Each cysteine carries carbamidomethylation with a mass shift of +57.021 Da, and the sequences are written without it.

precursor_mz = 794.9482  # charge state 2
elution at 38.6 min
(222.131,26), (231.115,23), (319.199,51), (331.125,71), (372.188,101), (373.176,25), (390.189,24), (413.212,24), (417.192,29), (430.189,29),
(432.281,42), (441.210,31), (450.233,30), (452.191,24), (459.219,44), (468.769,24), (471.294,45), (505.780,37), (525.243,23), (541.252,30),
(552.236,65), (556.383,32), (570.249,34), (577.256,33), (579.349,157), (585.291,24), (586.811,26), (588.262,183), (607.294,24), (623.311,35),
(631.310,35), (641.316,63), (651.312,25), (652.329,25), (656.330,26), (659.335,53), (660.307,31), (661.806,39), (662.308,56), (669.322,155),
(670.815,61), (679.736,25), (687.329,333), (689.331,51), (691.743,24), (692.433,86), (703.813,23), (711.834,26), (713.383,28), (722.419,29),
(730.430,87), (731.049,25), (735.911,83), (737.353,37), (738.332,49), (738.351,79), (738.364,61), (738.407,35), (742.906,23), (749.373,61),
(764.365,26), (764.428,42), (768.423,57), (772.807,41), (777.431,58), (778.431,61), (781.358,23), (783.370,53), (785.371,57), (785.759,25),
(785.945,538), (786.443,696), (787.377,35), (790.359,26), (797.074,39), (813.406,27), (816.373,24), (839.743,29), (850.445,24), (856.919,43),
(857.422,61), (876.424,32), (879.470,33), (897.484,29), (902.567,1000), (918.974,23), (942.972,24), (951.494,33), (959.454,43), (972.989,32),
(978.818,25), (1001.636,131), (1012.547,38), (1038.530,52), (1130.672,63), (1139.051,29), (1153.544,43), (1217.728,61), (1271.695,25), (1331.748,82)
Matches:
#1 EKNSEVPIIFLTAK (very high)
Elemental formula: C73H121N17O22
Calculated monoisotopic mass: 1587.8872 Da
Error: -3.4 ppm
Backbone bonds with an ion: 10 of 13
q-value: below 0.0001
Assigned peaks:
mz,ion
319.199,y3
331.125,NSE internal
372.188,b3
432.281,y4
441.210,b4-H2O
459.219,b4
471.294,PIIF internal
505.780,b9 2+
570.249,b5-H2O
579.349,y5
588.262,b5
659.335,a6
669.322,b6-H2O
687.329,b6
692.433,y6
713.383,b13-NH3 2+
730.430,y13 2+
785.945,precursor-H2O 2+
786.443,precursor-NH3 2+
902.567,y8
1001.636,y9
1130.672,y10
1217.728,y11
1331.748,y12

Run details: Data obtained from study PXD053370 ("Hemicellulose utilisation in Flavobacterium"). Organism(s): Flavobacterium sp. F52. The digest was prepared with trypsin. Acquisition was done on Orbitrap Fusion.